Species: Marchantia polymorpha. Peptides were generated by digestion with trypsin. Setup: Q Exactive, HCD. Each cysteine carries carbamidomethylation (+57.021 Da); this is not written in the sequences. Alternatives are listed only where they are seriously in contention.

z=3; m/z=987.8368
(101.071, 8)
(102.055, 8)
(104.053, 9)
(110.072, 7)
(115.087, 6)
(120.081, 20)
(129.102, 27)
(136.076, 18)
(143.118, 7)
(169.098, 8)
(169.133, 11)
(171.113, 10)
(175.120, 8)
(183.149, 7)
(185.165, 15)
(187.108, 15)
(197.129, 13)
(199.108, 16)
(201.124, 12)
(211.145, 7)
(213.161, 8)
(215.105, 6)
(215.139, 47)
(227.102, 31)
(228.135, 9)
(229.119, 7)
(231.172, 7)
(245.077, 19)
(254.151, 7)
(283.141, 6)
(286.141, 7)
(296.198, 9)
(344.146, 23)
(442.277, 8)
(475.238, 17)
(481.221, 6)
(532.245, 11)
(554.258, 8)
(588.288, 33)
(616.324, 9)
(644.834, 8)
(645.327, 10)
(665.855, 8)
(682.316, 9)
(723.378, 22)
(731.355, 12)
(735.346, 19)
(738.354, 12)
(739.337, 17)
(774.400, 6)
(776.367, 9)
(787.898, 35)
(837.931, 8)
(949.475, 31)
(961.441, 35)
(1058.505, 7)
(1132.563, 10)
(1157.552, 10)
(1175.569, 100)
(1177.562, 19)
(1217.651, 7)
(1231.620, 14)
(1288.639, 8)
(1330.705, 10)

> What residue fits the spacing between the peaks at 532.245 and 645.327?
Gap: 113.082 | Match: leucine or isoleucine (L/I) | Residue mass: 113.084

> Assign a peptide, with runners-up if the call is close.
ITGMELMKLDVVDEVIPEPLGGAHSDPV, confident, 99%

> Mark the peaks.
554.26 (y5), 682.32 (y7), 739.34 (y8), 949.48 (y10), 475.24 (y10(2+)), 1175.57 (y12), 588.29 (y12(2+)), 1288.64 (y13), 644.83 (y13(2+)), 215.14 (b2), 532.25 (b5), 645.33 (b6), 776.37 (b7), 1132.56 (b10), 616.32 (b11(2+)), 1330.71 (b12), 665.86 (b12(2+)), 723.38 (b13(2+)), 787.90 (b14(2+)), 1157.55 (y12-H2O), 197.13 (b2-H2O), 254.15 (b3-H2O), 143.12 (int. LG-CO), 171.11 (int. LG), 183.15 (int. IP-CO), 185.17 (int. VI-CO), 187.11 (int. DV-CO), 199.11 (int. PE-CO), 201.12 (int. LD-CO), 211.15 (int. IP), 213.16 (int. VI), 215.11 (int. DV), 227.10 (int. PE), 228.14 (int. LGG), 229.12 (int. LD), 245.08 (int. DE), 344.15 (int. VDE), 102.06 (Imm-E), 104.05 (Imm-M), 110.07 (Imm-H)